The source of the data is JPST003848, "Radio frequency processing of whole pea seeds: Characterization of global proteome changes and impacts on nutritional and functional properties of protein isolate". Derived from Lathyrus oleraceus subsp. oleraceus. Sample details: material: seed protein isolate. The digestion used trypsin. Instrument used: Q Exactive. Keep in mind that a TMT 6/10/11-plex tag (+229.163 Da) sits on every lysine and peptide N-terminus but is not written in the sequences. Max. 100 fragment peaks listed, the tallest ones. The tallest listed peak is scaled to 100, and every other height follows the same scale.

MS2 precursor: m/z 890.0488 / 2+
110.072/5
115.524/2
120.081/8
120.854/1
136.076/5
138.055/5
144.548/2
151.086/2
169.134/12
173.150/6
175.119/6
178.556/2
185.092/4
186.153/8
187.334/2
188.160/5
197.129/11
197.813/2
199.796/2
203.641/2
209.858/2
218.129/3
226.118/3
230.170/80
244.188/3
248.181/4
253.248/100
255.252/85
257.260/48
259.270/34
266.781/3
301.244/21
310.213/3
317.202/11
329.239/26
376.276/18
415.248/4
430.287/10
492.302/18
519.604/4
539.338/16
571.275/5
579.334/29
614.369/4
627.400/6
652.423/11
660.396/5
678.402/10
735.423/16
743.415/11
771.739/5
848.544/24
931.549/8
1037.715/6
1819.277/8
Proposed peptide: VYSVGPVPVIYK, almost certain, 99%
PTMs: only the fixed ones; Species: Pisum sativum; Order not fixed by the main ion series: P6-V7, P8-V9
Peak identities: Imm-Y at 136.08 | whole tag at 230.17 | a1 at 301.24 | internal PVI at 310.21 | b1 at 329.24 | y1 at 376.28 | b2 at 492.30 | y2 at 539.34 | b3 at 579.33 | y3 at 652.42 | b4-H2O at 660.40 | b4 at 678.40 | b5 at 735.42 | y5 at 848.54 | b7 at 931.55